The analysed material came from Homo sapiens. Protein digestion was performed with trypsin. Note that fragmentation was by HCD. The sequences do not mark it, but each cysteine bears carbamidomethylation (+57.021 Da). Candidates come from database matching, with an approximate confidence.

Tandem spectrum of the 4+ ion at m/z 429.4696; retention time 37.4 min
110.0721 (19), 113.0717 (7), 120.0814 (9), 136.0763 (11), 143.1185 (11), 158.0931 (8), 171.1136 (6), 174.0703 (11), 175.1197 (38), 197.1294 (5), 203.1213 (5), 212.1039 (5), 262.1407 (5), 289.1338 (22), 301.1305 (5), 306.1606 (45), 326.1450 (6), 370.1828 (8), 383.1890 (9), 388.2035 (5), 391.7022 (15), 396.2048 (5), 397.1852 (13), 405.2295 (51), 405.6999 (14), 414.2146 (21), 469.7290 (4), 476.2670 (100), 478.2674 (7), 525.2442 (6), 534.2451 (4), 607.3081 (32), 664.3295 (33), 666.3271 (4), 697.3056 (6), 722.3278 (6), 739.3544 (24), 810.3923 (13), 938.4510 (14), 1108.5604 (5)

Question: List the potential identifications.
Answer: LYHPNNAQLGMAVMR
Estimated confidence: firm, 99%
Also possible: none close

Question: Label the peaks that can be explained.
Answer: 175.1197 y1, 306.1606 y2, 405.2295 y3, 203.1213 y3(2+), 476.2670 y4, 607.3081 y5, 664.3295 y6, 414.2146 b3, 739.3544 b6, 370.1828 b6(2+), 810.3923 b7, 405.6999 b7(2+), 938.4510 b8, 469.7290 b8(2+), 1108.5604 b10, 158.0931 y1-17, 289.1338 y2-17, 388.2035 y3-17, 396.2048 b3-18, 722.3278 b6-17, 397.1852 b7-17(2+), 143.1185 int(LG-28), 171.1136 int(LG), 212.1039 int(PN), 301.1305 int(YH), 326.1450 int(PNN), 525.2442 int(PNNAQ), 110.0721 imm(H), 136.0763 imm(Y)

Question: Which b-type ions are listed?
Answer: b3, b6, b7, b8 and b10.